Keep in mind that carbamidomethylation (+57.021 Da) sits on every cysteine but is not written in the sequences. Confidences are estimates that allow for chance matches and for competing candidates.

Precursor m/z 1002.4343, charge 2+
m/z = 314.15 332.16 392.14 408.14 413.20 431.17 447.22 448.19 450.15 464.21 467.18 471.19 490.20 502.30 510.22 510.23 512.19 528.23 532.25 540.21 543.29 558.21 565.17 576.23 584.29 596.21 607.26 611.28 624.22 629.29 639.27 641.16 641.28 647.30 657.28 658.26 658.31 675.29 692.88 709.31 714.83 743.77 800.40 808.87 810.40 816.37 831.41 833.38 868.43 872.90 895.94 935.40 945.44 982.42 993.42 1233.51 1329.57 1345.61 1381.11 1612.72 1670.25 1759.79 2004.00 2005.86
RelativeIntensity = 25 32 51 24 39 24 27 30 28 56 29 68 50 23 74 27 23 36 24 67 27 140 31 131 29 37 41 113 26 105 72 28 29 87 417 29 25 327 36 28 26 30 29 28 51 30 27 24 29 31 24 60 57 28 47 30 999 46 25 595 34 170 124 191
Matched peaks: {"int. FPS-H2O": 314.15, "int. FPS": 332.16, "b3": 392.14, "y4": 447.22, "b4-H2O": 471.19, "b5-H2O": 558.21, "b5": 576.23, "a6": 647.30, "b6-H2O": 657.28, "b6": 675.29, "y6": 709.31, "y12²⁺": 714.83, "b8": 935.40, "y8": 982.42, "prec-H2O²⁺": 993.42, "y11": 1329.57, "y14": 1612.72, "y15": 1759.79}
Candidate: EDFPSVPYSSWDFNDAK
Confidence: 0.99
Chemical formula: C92H122N20O31
Calculated mass: 2002.8585 Da
Cleavages seen: 8 of 16
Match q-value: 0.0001
Neutral mass: 2002.854 Da
Order not fixed by the main ion series: E1-D2, P4-S5, P7-Y8, S10-W11, D12-F13, N14-K17

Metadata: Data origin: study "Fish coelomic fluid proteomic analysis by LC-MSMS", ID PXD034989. Digestion of the proteins employed trypsin. The experiment used timsTOF Pro as its mass spectrometer.